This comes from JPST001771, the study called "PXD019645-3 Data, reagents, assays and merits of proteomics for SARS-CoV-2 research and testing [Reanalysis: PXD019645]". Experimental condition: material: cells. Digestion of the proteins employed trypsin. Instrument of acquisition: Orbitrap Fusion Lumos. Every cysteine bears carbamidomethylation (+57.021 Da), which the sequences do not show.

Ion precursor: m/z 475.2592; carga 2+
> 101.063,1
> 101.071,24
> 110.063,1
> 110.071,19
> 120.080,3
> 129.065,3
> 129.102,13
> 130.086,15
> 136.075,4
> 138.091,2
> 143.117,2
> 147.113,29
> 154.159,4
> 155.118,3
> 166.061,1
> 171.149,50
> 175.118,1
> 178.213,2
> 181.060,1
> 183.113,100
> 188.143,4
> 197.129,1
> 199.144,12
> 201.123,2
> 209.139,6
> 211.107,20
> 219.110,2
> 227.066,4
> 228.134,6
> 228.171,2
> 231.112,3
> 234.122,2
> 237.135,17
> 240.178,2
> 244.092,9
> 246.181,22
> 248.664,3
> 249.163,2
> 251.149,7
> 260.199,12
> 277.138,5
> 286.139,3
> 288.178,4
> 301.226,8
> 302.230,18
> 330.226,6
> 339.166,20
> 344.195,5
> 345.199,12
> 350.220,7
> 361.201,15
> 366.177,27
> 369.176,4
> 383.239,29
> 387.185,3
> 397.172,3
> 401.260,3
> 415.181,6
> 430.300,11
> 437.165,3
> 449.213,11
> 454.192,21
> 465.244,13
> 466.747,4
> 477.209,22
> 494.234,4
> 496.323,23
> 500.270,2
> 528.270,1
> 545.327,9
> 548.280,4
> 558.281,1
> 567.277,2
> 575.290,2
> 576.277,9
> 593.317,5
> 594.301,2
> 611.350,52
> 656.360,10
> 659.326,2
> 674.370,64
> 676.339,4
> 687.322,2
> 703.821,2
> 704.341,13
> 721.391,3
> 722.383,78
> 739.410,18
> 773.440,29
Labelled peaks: 147.113 [y1], 246.181 [y2], 383.239 [y3], 496.323 [y4], 248.664 [y4++], 611.350 [y5], 739.410 [y6], 211.107 [b2], 339.166 [b3], 454.192 [b4], 567.277 [b5], 704.341 [b6], 129.102 [y1-H2O], 130.086 [y1-NH3], 228.171 [y2-H2O], 721.391 [y6-H2O], 722.383 [y6-NH3], 361.201 [y6-H2O++], 437.165 [b4-NH3], 183.113 [a2], 676.339 [a6], 466.747 [prec-NH3++], 209.139 [internal HV-CO], 228.134 [internal VQ], 237.135 [internal HV], 244.092 [internal QD], 251.149 [internal LH], 350.220 [internal LHV], 366.177 [internal DLH], 465.244 [internal DLHV], 494.234 [internal QDLH], 101.071 [imm. Q], 110.071 [imm. H]
Assignment: (-17.03)-QVQDLHVK (confidence 0.99)
Formula: C42H68N12O13
Calculated monoisotopic mass: 948.5029 Da
Error: +1.0 ppm
Bond coverage: 6 of 7
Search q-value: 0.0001
Neutral mass: 948.504 Da
Order taken from the database: Q1-V2